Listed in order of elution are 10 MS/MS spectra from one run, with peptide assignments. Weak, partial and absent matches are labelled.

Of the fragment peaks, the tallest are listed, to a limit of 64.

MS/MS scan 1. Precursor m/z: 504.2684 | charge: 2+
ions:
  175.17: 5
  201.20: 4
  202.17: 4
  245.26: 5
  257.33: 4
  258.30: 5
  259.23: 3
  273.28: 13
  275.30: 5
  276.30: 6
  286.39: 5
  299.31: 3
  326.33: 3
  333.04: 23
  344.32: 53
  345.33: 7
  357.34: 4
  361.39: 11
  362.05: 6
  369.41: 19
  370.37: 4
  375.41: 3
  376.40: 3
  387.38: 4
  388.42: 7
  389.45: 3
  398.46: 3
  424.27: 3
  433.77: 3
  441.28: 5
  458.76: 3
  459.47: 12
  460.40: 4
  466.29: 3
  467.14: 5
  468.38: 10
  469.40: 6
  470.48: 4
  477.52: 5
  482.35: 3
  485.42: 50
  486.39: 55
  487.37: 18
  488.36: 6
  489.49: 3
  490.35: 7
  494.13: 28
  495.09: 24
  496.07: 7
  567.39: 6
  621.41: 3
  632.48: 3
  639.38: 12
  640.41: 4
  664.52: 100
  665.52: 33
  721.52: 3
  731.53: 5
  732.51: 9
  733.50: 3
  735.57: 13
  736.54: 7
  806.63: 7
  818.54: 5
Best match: (cam)-SGAAPPTPPR - 70%; alternatively other - 30%
Peak annotations:
| m/z | ion |
|---|---|
| 175.17 | y(1) +R |
| 369.41 | y(3) +PP |
| 567.39 | y(5) +PT |
| 664.52 | y(6) +P |
| 333.04 | y(6)++ |
| 735.57 | y(7) +A |
| 806.63 | y(8) +A |
| 202.17 | b(2) +(cam)-SG |
| 273.28 | b(3) +A |
| 344.32 | b(4) +A |
| 441.28 | b(5) +P |
| 639.38 | b(7) +PT |
| 736.54 | b(8) +P |
| 326.33 | b(4)-H2O |
| 621.41 | b(7)-H2O |
| 245.26 | a(3) |
| 370.37 | y(3) 13C |
| 640.41 | b(7) 13C |
| 665.52 | y(6) 13C |

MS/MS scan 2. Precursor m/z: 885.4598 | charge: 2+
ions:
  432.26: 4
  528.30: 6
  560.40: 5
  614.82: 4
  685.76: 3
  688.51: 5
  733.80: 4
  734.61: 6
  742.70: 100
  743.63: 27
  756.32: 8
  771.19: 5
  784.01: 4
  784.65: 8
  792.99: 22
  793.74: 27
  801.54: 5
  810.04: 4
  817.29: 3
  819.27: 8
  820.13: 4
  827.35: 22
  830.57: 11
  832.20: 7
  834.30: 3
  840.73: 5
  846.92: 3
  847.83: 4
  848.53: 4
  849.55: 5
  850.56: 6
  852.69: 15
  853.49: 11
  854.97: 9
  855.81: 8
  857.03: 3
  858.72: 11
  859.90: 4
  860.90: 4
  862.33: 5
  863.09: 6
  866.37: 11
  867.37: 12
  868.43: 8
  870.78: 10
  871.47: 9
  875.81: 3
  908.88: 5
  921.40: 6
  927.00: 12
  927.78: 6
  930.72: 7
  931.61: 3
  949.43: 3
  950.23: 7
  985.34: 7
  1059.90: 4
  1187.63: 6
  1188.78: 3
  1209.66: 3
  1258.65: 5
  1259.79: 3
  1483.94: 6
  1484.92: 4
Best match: AITPQAQEELQKQER via the M+1 peak - 85%; alternatively other - 15%
Source protein: A-kinase anchor protein 12 (AKAP12, Q02952)
Peak annotations:
| m/z | ion |
|---|---|
| 432.26 | y(3) +QER |
| 560.40 | y(4) +K |
| 688.51 | y(5) +Q |
| 801.54 | y(6) +L |
| 1187.63 | y(9) +QEE |
| 1258.65 | y(10) +A |
| 742.70 | y(12)++ +PQ |
| 792.99 | y(13)++ +T |
| 849.55 | y(14)++ +I |
| 1209.66 | b(11) |
| 1188.78 | y(9) 13C |
| 1259.79 | y(10) 13C |

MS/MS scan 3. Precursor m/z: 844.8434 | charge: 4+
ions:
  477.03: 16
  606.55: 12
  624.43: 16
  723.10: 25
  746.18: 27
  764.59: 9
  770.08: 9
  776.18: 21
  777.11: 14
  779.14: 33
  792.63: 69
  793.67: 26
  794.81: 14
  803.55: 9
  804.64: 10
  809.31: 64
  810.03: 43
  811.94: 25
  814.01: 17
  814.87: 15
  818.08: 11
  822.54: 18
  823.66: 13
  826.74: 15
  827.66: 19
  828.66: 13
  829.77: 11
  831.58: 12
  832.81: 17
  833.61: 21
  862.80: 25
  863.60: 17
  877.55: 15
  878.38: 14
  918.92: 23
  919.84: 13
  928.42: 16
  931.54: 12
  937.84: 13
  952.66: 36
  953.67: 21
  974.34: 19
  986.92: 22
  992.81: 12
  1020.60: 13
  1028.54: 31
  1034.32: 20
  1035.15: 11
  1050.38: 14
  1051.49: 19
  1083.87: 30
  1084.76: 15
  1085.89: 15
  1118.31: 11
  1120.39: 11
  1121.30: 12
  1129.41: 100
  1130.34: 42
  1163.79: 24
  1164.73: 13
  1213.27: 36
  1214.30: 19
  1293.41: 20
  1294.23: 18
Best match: DRPC(cam)QN(deam)GGQC(cam)HDSESSSYVC(cam)VC(cam)PAGFTGSR - 60%; alternatively other - 40%
Peak annotations:
| m/z | ion |
|---|---|
| 624.43 | y(6) |
| 792.63 | y(8) +PA |
| 477.03 | y(9)++ +C(cam) |
| 1051.49 | y(10) +V |
| 1083.87 | b(19)++ |
| 1163.79 | b(20)++ +C(cam) |
| 1213.27 | b(21)++ +V |
| 809.31 | b(21)+++ |
| 1293.41 | b(22)++ +C(cam) |
| 952.66 | y(9) or b(17)++ |
| 793.67 | y(8) 13C |

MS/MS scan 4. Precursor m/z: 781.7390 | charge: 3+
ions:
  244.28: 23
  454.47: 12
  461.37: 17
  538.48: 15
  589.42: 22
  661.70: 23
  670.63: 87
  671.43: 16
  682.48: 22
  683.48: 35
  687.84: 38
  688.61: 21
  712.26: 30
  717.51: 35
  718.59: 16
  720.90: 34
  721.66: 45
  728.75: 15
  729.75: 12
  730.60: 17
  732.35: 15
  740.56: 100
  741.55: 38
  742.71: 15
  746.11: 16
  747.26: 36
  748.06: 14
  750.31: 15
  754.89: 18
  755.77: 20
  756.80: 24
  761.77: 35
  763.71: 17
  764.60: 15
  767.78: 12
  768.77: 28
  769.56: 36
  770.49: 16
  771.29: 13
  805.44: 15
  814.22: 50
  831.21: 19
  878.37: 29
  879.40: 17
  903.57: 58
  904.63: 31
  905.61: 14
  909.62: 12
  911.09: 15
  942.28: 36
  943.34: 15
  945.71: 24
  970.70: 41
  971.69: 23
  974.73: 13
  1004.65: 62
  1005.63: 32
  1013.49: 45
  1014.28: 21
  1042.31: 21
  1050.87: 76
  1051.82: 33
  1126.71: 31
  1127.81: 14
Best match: YTPVQQGPVGVNVTYGGD(cam)PIPK - 70%; alternatively other - 30%
Peak annotations:
| m/z | ion |
|---|---|
| 244.28 | y(2) +PK |
| 454.47 | y(4) +PI |
| 683.48 | y(6) +GD(cam) |
| 740.56 | y(7) +G |
| 903.57 | y(8) +Y |
| 1004.65 | y(9) +T |
| 687.84 | y(13)++ |
| 814.22 | y(16)++ +GPV |
| 878.37 | y(17)++ +Q |
| 942.28 | y(18)++ +Q |
| 461.37 | b(4) |
| 589.42 | b(5) +Q |
| 717.51 | b(6) +Q |
| 970.70 | b(9) +GPV |
| 1126.71 | b(11) +GV |
| 670.63 | b(13)++ +NV |
| 720.90 | b(14)++ +T |
| 831.21 | b(16)++ +YG |
| 945.71 | b(18)++ +GD(cam) |
| 1050.87 | b(20)++ +PI |
| 661.70 | b(13)-H2O++ |
| 718.59 | b(6) 13C |
| 741.55 | y(7) 13C |
| 904.63 | y(8) 13C |
| 971.69 | b(9) 13C |
| 1005.63 | y(9) 13C |
| 1127.81 | b(11) 13C |

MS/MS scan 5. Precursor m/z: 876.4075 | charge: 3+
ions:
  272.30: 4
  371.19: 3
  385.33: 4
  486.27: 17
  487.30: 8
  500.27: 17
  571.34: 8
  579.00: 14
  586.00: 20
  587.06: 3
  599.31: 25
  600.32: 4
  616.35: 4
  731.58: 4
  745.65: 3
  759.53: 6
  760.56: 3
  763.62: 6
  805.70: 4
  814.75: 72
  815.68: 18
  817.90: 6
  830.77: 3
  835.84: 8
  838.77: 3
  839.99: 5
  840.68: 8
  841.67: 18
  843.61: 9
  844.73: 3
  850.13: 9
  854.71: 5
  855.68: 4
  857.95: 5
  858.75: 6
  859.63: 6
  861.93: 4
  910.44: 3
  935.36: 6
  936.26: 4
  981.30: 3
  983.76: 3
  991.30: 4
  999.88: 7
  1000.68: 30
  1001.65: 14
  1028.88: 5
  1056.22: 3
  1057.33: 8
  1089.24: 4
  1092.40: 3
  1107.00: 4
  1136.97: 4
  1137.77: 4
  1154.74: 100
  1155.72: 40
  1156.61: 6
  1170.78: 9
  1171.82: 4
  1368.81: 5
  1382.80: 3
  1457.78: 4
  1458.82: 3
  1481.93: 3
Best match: no peptide assigned

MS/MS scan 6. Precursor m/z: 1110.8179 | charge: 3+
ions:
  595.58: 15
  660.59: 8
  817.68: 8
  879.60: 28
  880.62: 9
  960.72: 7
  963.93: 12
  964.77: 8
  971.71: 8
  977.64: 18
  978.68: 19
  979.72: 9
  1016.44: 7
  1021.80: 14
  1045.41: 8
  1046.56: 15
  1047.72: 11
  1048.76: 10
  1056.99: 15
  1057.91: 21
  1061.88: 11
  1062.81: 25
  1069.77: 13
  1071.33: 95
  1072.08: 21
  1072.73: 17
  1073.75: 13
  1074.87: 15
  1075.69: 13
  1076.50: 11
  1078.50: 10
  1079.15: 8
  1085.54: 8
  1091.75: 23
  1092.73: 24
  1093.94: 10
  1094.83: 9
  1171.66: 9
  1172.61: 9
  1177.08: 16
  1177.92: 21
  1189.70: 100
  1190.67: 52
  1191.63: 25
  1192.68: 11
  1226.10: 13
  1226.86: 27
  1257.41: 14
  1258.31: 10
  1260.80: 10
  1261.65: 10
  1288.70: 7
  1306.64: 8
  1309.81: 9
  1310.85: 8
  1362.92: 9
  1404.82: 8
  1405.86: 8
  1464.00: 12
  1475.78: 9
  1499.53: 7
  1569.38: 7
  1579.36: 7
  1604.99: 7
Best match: no peptide assigned

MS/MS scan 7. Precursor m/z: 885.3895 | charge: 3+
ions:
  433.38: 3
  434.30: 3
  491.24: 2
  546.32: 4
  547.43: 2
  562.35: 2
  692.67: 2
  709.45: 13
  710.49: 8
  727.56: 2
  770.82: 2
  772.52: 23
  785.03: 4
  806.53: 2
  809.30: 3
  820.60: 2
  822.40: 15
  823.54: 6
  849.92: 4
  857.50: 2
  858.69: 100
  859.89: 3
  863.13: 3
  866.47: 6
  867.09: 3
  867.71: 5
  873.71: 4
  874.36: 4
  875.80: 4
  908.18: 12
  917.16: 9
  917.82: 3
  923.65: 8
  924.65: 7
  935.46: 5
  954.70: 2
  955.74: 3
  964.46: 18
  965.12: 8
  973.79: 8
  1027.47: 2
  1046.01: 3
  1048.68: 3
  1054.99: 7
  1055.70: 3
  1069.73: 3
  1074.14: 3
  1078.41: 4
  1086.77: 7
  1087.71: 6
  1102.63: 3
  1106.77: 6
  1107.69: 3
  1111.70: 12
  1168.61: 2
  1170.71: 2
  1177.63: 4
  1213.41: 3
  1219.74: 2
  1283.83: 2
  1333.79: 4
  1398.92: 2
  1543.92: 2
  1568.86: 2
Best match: DC(cam)SQAM(ox)LN(deam)GDTTSGLYTIYLNGDK - 40%; alternatively DC(cam)SQ(deam)AM(ox)LNGDTTSGLYTIYLNGDK - 5%; alternatively other - 55%
Peak annotations, assuming the first:
| m/z | ion |
|---|---|
| 433.38 | y(4) |
| 546.32 | y(5) +L |
| 923.65 | y(8) +TIY |
| 1086.77 | y(9) +Y |
| 491.24 | b(4) |
| 562.35 | b(5) +A |
| 1568.86 | b(15) |
| 785.03 | b(15)++ |
| 866.47 | b(16)++ +Y |
| 1111.70 | b(20)++ |
| 1168.61 | b(21)++ +N |
| 709.45 | y(6) or b(6) |
| 822.40 | b(7) or y(7) |
| 908.18 | b(17)-H2O++ or y(17)-H2O++ |
| 917.16 | y(17)++ or b(17)++ |
| 964.46 | b(18)-H2O++ or y(18)-H2O++ |
| 1087.71 | y(9) 13C |

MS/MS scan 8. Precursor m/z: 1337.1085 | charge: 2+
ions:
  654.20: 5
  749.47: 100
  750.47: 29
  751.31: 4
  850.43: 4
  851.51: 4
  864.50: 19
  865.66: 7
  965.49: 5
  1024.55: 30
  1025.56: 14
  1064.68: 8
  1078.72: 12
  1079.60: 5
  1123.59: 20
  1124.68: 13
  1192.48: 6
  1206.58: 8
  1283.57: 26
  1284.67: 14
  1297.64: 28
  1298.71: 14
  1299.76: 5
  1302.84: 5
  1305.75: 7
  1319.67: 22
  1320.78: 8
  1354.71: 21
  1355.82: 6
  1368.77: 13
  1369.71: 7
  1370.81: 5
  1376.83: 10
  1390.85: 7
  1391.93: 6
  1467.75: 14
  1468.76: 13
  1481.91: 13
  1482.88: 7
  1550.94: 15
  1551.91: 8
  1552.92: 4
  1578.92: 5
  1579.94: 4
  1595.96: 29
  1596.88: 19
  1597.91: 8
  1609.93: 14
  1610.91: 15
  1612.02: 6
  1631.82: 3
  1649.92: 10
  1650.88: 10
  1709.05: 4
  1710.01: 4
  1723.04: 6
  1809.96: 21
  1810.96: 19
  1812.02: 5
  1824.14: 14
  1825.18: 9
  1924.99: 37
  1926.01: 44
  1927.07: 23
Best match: unassigned

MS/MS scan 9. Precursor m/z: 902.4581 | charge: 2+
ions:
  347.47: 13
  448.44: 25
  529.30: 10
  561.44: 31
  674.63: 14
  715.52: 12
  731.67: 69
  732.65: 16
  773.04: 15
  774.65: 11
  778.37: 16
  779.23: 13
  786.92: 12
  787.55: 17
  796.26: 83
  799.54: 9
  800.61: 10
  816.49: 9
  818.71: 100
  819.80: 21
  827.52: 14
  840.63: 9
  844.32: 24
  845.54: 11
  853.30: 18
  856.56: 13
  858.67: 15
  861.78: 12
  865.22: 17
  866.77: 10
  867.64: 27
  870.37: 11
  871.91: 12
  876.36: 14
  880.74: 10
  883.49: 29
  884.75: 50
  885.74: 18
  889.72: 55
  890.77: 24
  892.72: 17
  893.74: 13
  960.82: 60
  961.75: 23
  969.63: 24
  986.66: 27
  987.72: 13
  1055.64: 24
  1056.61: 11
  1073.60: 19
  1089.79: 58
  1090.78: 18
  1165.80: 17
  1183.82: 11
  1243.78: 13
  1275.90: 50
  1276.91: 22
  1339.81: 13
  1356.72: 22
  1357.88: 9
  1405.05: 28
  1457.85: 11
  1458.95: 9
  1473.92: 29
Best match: VNWEE(cam)EAASGLLTSLK - 85%; alternatively other - 15%
Source protein: Apolipoprotein B-100 (APOB, P04114)
Peak annotations:
| m/z | ion |
|---|---|
| 347.47 | y(3) +SLK |
| 448.44 | y(4) +T |
| 561.44 | y(5) +L |
| 674.63 | y(6) +L |
| 731.67 | y(7) +G |
| 818.71 | y(8) +S |
| 889.72 | y(9) +A |
| 960.82 | y(10) +A |
| 1089.79 | y(11) +E |
| 1275.90 | y(12) +E(cam) |
| 1405.05 | y(13) +E |
| 796.26 | y(14)++ +W |
| 853.30 | y(15)++ +N |
| 529.30 | b(4) |
| 715.52 | b(5) +E(cam) |
| 986.66 | b(8) +EAA |
| 1073.60 | b(9) +S |
| 1243.78 | b(11) +GL |
| 1356.72 | b(12) +L |
| 1457.85 | b(13) +T |
| 800.61 | y(8)-H2O |
| 827.52 | b(6)-NH3 |
| 969.63 | b(8)-NH3 |
| 1055.64 | b(9)-H2O |
| 1339.81 | b(12)-NH3 |
| 816.49 | a(6) |
| 844.32 | b(6) or y(15)-H2O++ |
| 732.65 | y(7) 13C |
| 819.80 | y(8) 13C |
| 890.77 | y(9) 13C |
| 961.75 | y(10) 13C |
| 987.72 | b(8) 13C |
| 1090.78 | y(11) 13C |
| 1276.91 | y(12) 13C |
| 1357.88 | b(12) 13C |
| 1458.95 | b(13) 13C |

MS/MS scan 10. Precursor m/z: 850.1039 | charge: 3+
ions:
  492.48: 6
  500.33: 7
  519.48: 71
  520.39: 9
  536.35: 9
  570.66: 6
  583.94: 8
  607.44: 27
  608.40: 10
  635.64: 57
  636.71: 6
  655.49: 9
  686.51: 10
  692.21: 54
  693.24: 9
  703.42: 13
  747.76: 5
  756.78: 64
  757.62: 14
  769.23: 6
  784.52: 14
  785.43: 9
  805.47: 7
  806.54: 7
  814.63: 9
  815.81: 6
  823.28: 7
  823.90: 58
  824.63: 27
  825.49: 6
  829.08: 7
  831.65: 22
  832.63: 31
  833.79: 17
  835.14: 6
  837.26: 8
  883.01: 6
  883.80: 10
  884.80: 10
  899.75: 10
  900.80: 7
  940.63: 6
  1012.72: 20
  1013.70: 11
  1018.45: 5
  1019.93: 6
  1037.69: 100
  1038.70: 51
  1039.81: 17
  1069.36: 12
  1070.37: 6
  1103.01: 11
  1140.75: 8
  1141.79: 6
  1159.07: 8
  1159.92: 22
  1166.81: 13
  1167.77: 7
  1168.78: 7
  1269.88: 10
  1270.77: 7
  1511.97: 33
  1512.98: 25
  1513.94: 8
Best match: none found

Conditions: Material from Homo sapiens was analysed. The sample: material: carotid atherosclerotic plaque tissue; clinical group: carotid atherosclerosis; method: SDS-PAGE in-gel tryptic digest, label-free LC-MS/MS; fraction: gel band 1. Digestion: trypsin. Note that fragmentation was by CID. Fragments were measured at unit resolution, so match them within 0.5 m/z.